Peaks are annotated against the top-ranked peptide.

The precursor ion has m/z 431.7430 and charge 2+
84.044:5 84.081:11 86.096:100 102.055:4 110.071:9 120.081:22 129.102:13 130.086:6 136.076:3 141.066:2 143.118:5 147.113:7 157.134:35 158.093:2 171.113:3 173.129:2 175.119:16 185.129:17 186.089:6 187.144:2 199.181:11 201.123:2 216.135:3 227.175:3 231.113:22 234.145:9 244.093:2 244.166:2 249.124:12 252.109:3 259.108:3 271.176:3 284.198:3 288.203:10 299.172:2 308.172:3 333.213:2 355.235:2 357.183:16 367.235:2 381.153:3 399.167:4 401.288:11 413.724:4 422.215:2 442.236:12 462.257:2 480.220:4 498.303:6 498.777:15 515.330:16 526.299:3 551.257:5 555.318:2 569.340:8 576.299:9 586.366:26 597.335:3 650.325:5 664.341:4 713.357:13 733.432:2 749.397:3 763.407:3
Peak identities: imm(L/I) = 86.10; y5 = 586.37; imm(F) = 120.08; y1 = 175.12; y4 = 515.33; a2 = 249.12; y3 = 401.29; int LI-CO = 199.18; y2 = 288.20; y5-NH3 = 569.34; y4-NH3 = 498.30; int AN = 186.09; imm(E-H2O) = 84.04; a1 = 102.06; int LI = 227.18; y2-NH3 = 271.18; b2-H2O = 259.11; int ANL = 299.17; y6 = 733.43; y1-NH3 = 158.09
Peptide: EFANLIR
Estimated confidence: 0.99
Next best: none found
Modifications: none; Molecular formula: C39H63N11O11; Error: +0.7 ppm; Bond coverage: 6 of 6; Protein: Transmembrane and coiled-coil domain protein 3 (Tmcc3, Q8R310); Organism: Mus musculus; Precursor neutral mass: 861.471 Da; Residues whose order the peaks leave open: none
Another precursor seems to contribute: LAILGIHNEVSK [z=3] - y1 = 147.11; b2 = 185.13; y2 = 234.15; y3 = 333.21; y4 = 462.26; y5 = 576.30; y6 = 713.36

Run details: Organism: Mus musculus. Experimental condition: material: keratinocytes; genotype: Cre-inducible TurboID-MAP3K1 transgenic. Cleavage enzyme: trypsin. How were the spectra acquired? On Orbitrap Eclipse, using HCD.